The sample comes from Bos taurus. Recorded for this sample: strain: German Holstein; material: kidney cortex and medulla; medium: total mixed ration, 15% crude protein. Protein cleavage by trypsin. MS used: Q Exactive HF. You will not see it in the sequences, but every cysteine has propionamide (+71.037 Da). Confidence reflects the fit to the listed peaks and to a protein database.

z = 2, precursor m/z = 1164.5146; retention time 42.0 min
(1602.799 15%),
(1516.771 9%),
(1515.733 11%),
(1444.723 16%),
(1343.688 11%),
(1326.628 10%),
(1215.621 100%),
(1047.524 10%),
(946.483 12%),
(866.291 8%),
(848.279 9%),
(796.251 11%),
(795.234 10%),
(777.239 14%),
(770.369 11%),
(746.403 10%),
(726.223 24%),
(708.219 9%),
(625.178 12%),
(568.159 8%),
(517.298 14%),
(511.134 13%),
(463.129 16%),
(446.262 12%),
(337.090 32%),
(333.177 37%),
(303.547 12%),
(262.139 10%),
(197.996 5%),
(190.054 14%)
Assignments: 262.139 is y2+ +DK | 333.177 is y3+ +A | 446.262 is y4+ +I | 517.298 is y5+ +A | 746.403 is y7+ +TQ | 946.483 is y9+ +AE | 1047.524 is y10+ +T | 1215.621 is y12+ +PA | 1343.688 is y13+ +Q | 1444.723 is y14+ +T | 1602.799 is y16+ +SA | 190.054 is b1+ +[+42.0106]-M[+15.9949] | 337.090 is b2+ +M[+15.9949] | 511.134 is b3+ +C | 568.159 is b4+ +G | 625.178 is b5+ +G | 726.223 is b6+ +T | 708.219 is b6-H2O+ | 866.291 is b8-H2O+
Peptide call: [+42.0106]-M[+15.9949]M[+15.9949]CGGTSATQPATAETQAIADK 99%
PTMs: acetylation on the N-terminus, oxidation on M1 and oxidation on M2
Molecular formula: C92H154N26O38S3
Error: +2.9 ppm
Matched intensity: 76%
Bond coverage: 16 of 21
Observed mass: 2327.015 Da